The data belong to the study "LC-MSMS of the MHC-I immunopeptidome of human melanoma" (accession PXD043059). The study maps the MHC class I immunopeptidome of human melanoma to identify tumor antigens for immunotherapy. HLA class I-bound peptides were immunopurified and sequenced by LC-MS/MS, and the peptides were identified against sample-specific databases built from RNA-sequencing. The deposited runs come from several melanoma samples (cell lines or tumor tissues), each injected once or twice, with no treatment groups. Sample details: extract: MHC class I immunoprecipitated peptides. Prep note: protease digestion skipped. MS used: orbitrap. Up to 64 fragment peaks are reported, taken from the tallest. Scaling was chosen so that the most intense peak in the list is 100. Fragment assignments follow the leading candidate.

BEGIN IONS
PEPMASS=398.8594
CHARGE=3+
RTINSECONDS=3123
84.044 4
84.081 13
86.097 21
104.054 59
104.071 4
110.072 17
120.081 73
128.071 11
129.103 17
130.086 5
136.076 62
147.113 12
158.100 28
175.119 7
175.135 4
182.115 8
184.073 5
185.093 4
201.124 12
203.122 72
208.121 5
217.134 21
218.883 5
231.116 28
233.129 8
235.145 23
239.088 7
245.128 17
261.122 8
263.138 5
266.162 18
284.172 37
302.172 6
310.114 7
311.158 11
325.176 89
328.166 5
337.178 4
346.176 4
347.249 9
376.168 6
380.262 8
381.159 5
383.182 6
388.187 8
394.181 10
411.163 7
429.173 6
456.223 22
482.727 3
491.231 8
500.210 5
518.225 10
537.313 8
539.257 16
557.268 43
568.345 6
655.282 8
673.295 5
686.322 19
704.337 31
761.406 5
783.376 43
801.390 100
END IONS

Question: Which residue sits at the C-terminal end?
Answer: That is lysine (K).

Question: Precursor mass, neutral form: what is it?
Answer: By the relation M = (m/z − 1.00728) × 3, M is 1193.556 Da.

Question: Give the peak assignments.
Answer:
mz,ion
84.08,Imm-K-NH3
104.05,Imm-M
110.07,Imm-H
120.08,Imm-F
129.10,y1-H2O
130.09,y1-NH3
136.08,Imm-Y
147.11,y1
203.12,a2
217.13,int PF-CO
231.12,b2
233.13,int YP-CO
235.15,int VY-CO
245.13,int PF
261.12,int YP
263.14,int VY
266.16,y2-H2O
284.17,y2
310.11,int GDH
328.17,int PFT-H2O
346.18,int PFT
376.17,b3-H2O
394.18,b3
411.16,int TGDH
456.22,y4
482.73,y8++
491.23,b4
518.23,int PFTGD
539.26,y5-H2O
557.27,y5
655.28,int PFTGDH
686.32,y6-H2O
704.34,y6
783.38,y7-H2O
801.39,y7

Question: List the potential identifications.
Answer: MVYPFTGDHK - 0.99

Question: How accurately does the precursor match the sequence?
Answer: The computed m/z is 398.8586; the error is therefore +2.0 ppm.

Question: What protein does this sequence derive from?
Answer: ATP-citrate synthase (ACLY, P53396), residues 529 to 538.

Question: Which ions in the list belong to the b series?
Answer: b2, b3 and b4.